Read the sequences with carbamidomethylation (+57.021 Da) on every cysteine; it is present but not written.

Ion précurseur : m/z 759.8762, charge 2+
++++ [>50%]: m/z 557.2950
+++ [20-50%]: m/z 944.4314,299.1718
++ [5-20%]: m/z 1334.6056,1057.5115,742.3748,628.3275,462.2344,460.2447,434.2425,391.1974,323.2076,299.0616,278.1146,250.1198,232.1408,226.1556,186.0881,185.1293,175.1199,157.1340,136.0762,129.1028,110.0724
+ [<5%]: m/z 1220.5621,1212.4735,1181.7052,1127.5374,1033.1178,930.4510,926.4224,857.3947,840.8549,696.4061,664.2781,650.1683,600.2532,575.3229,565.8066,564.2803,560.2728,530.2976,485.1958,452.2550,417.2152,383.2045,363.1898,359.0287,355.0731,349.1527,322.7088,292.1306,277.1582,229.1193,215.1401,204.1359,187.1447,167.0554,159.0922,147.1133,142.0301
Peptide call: LANYISDNAPPKES 99%
Formula: C66H103N17O24; Monoisotopic mass: 1517.7362 Da; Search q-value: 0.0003; Order taken from the database: L1-A2, K12-S14
Fragment annotation:
557.30 → y5
944.43 → y9
299.17 → b3
323.21 → internal PPK
1057.51 → y10
250.12 → internal NY-CO
434.24 → a4
136.08 → immonium Y
157.13 → a2
185.13 → b2
742.37 → y7
462.23 → b4
1334.61 → y12
226.16 → internal PK
278.11 → internal NY
186.09 → internal AN
460.24 → y4
391.20 → internal NYI
628.33 → y6
349.15 → internal ANY
1220.56 → y11
575.32 → b5
857.39 → y8
926.42 → y9-H2O
363.19 → y3

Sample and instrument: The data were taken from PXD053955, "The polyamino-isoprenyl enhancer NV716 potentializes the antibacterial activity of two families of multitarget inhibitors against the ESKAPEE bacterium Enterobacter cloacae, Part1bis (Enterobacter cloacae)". Species of origin: Enterobacter cloacae. The sample: strain: ATCC 23355; material: cell lysate; extract: streptavidin enrichment of click-labelled proteins. The peptides result from digestion with trypsin. Spectrometer: Q Exactive Plus. Fragment peaks have been charge-reduced to 1+ wherever their charge could be determined.